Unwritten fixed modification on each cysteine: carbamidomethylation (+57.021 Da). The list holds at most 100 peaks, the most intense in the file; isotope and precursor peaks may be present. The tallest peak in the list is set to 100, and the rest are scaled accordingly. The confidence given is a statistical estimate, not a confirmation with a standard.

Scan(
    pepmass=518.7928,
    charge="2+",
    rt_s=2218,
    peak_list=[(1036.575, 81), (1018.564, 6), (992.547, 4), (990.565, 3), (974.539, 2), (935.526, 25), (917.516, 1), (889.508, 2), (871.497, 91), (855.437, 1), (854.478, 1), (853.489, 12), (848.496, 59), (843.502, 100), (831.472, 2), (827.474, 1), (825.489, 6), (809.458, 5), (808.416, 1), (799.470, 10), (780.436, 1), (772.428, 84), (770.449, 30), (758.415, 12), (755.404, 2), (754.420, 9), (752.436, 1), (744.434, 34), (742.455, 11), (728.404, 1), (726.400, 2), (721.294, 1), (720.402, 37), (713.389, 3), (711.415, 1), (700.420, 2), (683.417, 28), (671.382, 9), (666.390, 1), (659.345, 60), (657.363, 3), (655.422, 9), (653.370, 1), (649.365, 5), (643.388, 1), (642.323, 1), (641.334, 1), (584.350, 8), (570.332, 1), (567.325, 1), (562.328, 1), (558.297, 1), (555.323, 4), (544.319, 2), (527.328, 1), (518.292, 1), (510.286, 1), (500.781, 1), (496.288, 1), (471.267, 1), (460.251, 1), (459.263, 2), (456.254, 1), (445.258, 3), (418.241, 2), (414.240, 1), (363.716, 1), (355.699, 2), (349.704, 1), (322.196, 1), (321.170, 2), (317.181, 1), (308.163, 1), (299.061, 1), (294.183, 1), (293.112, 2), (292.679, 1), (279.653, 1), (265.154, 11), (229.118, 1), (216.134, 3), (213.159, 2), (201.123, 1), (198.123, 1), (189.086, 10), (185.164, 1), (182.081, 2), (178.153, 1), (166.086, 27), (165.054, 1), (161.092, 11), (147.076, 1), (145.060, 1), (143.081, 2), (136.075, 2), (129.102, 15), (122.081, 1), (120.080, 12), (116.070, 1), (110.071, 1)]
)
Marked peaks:
  166.09 y1
  265.15 y2
  649.37 y5
  720.40 y6
  848.50 y7
  935.53 y8
  189.09 b2
  317.18 b3
  544.32 b5
  659.35 b6
  772.43 b7
  871.50 b8
  831.47 y7-NH3
  917.52 y8-H2O
  459.26 y8-H2O++
  641.33 b6-H2O
  642.32 b6-NH3
  321.17 b6-H2O++
  754.42 b7-H2O
  755.40 b7-NH3
  853.49 b8-H2O
  854.48 b8-NH3
  161.09 a2
  744.43 a7
  843.50 a8
  1036.58 precursor
  185.16 int IV-CO
  198.12 int SK-H2O
  201.12 int DI-CO
  213.16 int IV
  216.13 int SK
  229.12 int DI
  456.25 int ARDI
  471.27 int KARD
  120.08 F immonium
Proposed sequence: TSKARDIVF (confidence 99%)
Modifications: none; Monoisotopic mass: 1035.5713 Da; Precursor error: -0.2 ppm; Share of listed intensity explained: 76%; Bonds covered: 8 of 8; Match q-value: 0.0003; From protein: TLR adapter interacting with SLC15A4 on the lysosome (TASL, Q9HAI6); Neutral mass: 1035.571 Da

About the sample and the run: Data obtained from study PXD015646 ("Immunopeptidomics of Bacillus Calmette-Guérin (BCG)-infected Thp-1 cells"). Sample conditions: organism: Homo sapiens infected with Mycobacterium bovis BCG; strain: THP-1; material: macrophage-like cells (PMA-differentiated); treatment: infection with BCG-GFP; extract: HLA class I-bound peptides (W6/32 immunoprecipitation); fraction: pooled odd HPLC fractions. No protease digestion was performed before the peptides were measured. Data acquired on Orbitrap Fusion Lumos.